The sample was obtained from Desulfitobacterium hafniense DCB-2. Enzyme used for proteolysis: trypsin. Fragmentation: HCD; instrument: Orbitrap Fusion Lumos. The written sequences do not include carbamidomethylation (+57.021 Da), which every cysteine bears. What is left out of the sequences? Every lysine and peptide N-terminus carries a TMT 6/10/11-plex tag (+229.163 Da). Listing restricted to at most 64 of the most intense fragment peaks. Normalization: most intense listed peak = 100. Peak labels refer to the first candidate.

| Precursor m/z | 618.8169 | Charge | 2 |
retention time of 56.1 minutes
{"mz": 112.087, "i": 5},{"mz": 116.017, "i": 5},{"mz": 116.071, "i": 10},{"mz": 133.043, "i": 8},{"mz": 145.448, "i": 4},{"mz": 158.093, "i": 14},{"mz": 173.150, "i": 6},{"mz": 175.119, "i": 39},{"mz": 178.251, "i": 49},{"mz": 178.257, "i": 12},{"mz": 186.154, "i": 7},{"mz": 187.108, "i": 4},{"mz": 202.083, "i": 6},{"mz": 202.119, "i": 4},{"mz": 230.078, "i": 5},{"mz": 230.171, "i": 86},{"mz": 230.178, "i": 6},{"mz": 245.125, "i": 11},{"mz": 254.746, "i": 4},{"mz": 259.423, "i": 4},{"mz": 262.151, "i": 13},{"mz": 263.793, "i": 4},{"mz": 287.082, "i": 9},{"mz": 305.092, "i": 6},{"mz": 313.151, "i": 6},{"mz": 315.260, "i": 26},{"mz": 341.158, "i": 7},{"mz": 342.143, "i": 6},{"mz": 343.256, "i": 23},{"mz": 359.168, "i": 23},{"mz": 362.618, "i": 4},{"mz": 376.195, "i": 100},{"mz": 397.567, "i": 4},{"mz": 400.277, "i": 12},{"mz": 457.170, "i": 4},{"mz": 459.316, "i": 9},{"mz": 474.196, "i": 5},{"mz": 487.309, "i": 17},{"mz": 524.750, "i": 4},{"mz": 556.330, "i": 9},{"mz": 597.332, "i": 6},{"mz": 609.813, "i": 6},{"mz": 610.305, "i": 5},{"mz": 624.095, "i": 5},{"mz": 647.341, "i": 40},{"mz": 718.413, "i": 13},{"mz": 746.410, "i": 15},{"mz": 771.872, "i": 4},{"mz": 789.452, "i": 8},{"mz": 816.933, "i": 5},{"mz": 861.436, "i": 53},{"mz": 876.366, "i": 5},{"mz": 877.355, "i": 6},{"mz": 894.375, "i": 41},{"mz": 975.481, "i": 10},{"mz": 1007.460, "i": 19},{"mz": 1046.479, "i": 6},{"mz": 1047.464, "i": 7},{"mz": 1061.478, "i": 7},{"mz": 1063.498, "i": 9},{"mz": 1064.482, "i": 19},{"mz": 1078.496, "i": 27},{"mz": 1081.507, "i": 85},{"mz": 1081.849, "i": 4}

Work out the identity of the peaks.
112.087 imm R-NH3 | 133.043 imm C(cam) | 158.093 y1-NH3 | 175.119 y1 | 202.083 internal-NS | 230.078 internal-DN | 230.171 cleaved tag | 245.125 y2-NH3 | 262.151 y2 | 287.082 internal-GSC-H2O | 305.092 internal-GSC | 315.260 a1 | 343.256 b1 | 359.168 y3-NH3 | 376.195 y3 | 400.277 b2 | 459.316 a3 | 474.196 y4-NH3 | 487.309 b3 | 609.813 parent-H2O^2 | 610.305 parent-NH3^2 | 647.341 b4 | 718.413 a5 | 746.410 b5 | 861.436 b6 | 876.366 y8-H2O | 877.355 y8-NH3 | 894.375 y8 | 975.481 b7

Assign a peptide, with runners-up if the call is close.
LGSCVDNSR, confident

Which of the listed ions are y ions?
y1, y2, y3 and y8.

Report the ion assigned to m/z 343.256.
Ion b1 is the peak at m/z 343.256: the first residue (L), charge 1+.

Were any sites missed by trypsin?
Zero missed sites.